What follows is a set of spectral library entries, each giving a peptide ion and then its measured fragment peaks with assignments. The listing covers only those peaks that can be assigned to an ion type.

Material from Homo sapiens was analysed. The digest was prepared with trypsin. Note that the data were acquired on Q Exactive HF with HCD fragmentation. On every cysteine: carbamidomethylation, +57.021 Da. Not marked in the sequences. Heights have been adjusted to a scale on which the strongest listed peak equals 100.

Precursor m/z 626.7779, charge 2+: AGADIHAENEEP
102.055;25 = Imm-E
110.072;9 = Imm-H
116.071;100 = y1
209.104;9 = int. HA
227.103;19 = y2-H2O
315.130;9 = b4
537.278;11 = a6
565.273;16 = b6
636.312;14 = b7
765.354;8 = b8
879.397;15 = b9
1008.438;13 = b10
1137.480;9 = b11
Est. probability: 99%